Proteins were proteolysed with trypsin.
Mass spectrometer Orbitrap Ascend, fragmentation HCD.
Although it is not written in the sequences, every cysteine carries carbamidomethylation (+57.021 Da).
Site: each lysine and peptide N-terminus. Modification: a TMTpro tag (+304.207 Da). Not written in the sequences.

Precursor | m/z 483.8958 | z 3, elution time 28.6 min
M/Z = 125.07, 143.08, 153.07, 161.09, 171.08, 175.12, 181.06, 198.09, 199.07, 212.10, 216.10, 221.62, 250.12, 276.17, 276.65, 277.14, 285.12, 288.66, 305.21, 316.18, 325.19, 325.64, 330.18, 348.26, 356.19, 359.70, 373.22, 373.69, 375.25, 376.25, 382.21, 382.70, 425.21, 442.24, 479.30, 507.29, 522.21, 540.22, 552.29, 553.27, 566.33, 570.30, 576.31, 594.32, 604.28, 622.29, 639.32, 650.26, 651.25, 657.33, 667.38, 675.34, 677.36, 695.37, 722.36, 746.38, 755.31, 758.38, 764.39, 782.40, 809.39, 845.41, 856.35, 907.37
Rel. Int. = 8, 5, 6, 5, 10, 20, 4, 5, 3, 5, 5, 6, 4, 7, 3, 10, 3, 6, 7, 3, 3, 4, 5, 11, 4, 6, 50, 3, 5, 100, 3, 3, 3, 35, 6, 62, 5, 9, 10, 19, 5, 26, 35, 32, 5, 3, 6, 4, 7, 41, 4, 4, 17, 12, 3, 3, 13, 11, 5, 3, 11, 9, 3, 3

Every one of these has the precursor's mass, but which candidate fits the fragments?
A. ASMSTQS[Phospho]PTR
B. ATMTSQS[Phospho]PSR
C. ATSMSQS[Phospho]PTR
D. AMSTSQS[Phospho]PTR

It is D, AMSTSQS[Phospho]PTR.

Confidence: firm
Labelled peaks:
- y1, 175.12
- int(SQ-H2O), 198.09
- int(SQ), 216.10
- y4-H3PO4++, 221.62
- y2, 276.17
- whole tag, 305.21
- y5-H2O++, 325.64
- a1, 348.26
- y3-NH3, 356.19
- y3, 373.22
- b1, 376.25
- y4-H3PO4, 442.24
- a2, 479.30
- b2, 507.29
- y4-H2O, 522.21
- y4, 540.22
- a3, 566.33
- y5-H3PO4, 570.30
- b3-H2O, 576.31
- b3, 594.32
- y5-H2O, 650.26
- y5-NH3, 651.25
- y6-H3PO4, 657.33
- a4, 667.38
- b4-H2O, 677.36
- b4, 695.37
- y6, 755.31
- y7-H3PO4, 758.38
- b5-H2O, 764.39
- b5, 782.40
- y8-H3PO4, 845.41
- y7, 856.35